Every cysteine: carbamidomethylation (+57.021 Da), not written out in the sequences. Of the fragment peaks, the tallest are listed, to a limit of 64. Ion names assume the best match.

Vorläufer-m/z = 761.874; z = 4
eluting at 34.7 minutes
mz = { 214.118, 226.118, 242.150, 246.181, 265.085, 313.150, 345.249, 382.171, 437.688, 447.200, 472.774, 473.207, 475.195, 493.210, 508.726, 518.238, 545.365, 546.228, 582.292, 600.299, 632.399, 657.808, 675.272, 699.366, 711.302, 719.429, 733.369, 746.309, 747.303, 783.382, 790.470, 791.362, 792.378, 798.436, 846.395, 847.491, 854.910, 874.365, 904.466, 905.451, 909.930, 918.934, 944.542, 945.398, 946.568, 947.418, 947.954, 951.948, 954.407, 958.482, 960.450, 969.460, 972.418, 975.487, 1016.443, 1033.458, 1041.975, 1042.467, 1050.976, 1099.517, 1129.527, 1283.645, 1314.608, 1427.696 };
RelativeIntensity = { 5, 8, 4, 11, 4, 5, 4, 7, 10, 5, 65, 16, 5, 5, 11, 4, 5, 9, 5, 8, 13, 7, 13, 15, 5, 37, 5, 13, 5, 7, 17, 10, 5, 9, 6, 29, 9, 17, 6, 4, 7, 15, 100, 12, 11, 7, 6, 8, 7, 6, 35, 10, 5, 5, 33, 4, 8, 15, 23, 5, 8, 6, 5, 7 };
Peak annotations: 246.18 = y2, 345.25 = y3, 545.37 = y5, 632.40 = y6, 719.43 = y7, 790.47 = y8, 847.49 = y9, 944.54 = y10, 472.77 = y10^2, 958.48 = y19^2, 475.20 = b4, 546.23 = b5, 675.27 = b6, 746.31 = b7, 874.37 = b8, 437.69 = b8^2, 945.40 = b9, 473.21 = b9^2, 1016.44 = b10, 508.73 = b10^2, 1129.53 = b11, 1314.61 = b13, 657.81 = b13^2, 1427.70 = b14, 854.91 = b17^2, 918.93 = b18^2, 969.46 = b19^2, 1050.98 = b20^2, 846.40 = b17-NH3^2, 909.93 = b18-H2O^2, 960.45 = b19-H2O^2, 1041.98 = b20-H2O^2, 1042.47 = b20-NH3^2, 447.20 = a4, 518.24 = a5, 226.12 = internal PGA, 265.09 = internal TM[+31.9898], 313.15 = internal PGAS
Potential peptides: {"YSSHAEAQAAINALHGSQTM[+31.9898]PGASSSLVVK": "90%"}
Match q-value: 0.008; Protein: CUGBP Elav-like family member 4 (CELF4, Q9BZC1); Residues: 199-228; Precursor neutral mass: 3043.467 Da

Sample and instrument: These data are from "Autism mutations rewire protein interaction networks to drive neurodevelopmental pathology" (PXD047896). Sample species: Homo sapiens. Conditions of this sample: method: Orbitrap Fusion Lumos, label-free. The proteins underwent trypsin digestion. The peptide ions were fragmented by HCD.